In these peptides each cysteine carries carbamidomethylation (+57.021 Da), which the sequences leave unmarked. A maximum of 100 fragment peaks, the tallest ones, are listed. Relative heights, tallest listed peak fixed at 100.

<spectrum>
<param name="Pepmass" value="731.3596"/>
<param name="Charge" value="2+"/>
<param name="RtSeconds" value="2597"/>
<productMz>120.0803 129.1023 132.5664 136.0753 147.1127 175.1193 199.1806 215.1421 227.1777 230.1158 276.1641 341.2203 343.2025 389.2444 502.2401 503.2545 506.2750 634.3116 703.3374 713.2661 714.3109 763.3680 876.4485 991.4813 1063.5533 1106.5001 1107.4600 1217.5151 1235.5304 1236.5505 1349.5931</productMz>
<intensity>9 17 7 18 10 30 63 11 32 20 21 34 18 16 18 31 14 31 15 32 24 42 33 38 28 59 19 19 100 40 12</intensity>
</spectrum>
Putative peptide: LLEDDLEQTETR
Reliability: 99%
Mods: none; Theoretical neutral mass: 1460.6995 Da; Bond coverage: 8 of 11; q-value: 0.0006; Observed mass: 1460.705 Da
Annotation:
  175.1193 y1
  199.1806 a2
  227.1777 b2
  230.1158 int. QT
  276.1641 y2
  634.3116 y5
  763.3680 y6
  876.4485 y7
  991.4813 y8
  1106.5001 y9
  1217.5151 y10-H2O
  1235.5304 y10

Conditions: The sample: organism: Paraescarpia echinospica with endosymbiont; material: trophosome; setting: deep-sea cold seep. Proteins were subjected to digestion with trypsin. Acquired on LTQ Orbitrap.